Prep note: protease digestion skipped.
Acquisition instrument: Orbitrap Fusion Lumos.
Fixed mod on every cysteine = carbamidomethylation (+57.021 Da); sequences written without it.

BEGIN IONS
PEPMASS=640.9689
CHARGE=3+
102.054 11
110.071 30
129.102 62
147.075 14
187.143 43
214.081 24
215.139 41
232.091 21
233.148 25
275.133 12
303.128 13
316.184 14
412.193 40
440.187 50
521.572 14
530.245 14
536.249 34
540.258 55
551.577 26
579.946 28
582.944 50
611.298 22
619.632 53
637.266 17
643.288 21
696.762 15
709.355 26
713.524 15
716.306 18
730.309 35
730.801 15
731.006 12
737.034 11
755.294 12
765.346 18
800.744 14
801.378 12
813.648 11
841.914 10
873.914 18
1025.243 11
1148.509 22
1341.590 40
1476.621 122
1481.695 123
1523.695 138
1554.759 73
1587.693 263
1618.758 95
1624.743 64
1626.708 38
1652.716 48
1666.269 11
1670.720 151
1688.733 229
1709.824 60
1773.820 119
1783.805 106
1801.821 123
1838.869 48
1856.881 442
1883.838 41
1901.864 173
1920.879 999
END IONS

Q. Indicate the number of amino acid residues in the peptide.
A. Its length is 18 residues.

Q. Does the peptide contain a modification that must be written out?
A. Modified: yes (oxidation on M13).

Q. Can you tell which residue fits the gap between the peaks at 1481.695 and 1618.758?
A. Delta = 137.063; match: histidine (H) (residue mass 137.059).

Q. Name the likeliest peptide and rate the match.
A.
- SSGAHGEEGSARM(ox)WKTLT	99%

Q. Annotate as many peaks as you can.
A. 233.148 is y2 | 1481.695 is y13 | 1618.758 is y14 | 873.914 is y16++ | 582.944 is y16+++ | 232.091 is b3 | 303.128 is b4 | 440.187 is b5 | 755.294 is b8 | 637.266 is b13++ | 730.309 is b14++ | 1587.693 is b15 | 1688.733 is b16 | 1801.821 is b17 | 102.054 is y1-H2O | 215.139 is y2-H2O | 316.184 is y3-H2O | 1554.759 is y14-CH4SO | 801.378 is y14-NH3++ | 841.914 is y16-CH4SO++ | 214.081 is b3-H2O | 1523.695 is b15-CH4SO | 1624.743 is b16-CH4SO | 1670.720 is b16-H2O | 1783.805 is b17-H2O | 147.075 is a2 | 275.133 is a4 | 412.193 is a5 | 1773.820 is a17 | 619.632 is parent-CH4SO+++ | 1920.879 is parent | 110.071 is imm. H